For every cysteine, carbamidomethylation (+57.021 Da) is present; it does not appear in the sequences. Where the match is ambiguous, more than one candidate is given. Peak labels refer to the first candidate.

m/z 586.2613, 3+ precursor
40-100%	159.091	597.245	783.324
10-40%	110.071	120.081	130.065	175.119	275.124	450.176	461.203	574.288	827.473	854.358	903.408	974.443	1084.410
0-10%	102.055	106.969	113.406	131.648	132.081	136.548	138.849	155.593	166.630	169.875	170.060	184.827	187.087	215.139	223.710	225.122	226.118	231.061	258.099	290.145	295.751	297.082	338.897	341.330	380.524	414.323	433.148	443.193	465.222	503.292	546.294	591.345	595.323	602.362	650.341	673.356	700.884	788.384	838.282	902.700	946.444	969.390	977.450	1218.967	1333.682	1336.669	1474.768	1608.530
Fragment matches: y1 = 175.119, y2 = 290.145, y3 = 450.176, y4 = 597.245, y5 = 783.324, y6 = 854.358, y7 = 969.390, y8 = 1084.410, b2 = 275.124, b3 = 461.203, b4 = 574.288, b5 = 673.356, b6 = 788.384, b7 = 903.408, b8 = 974.443, y3-NH3 = 433.148, b3-H2O = 443.193, a4 = 546.294, a8 = 946.444, DD internal = 231.061, imm. H = 110.071, imm. F = 120.081, imm. W = 159.091
Sequences that fit:
  HHWLVDDAWFCDR - 99%
Mods: only the fixed ones
Explained intensity: 73%
Organism: Homo sapiens
Precursor neutral mass: 1755.762 Da
Order not shown by the fragments: none

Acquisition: The sample analysed here came from Homo sapiens. Sample details: clinical group: histologically normal; time: adult; material: platelets; extract: basic reversed-phase peptide fractionation; method: basic reversed-phase fractionation, LTQ Orbitrap Velos; fraction: 14. Proteins were proteolysed with trypsin. The peptide ions were fragmented by HCD.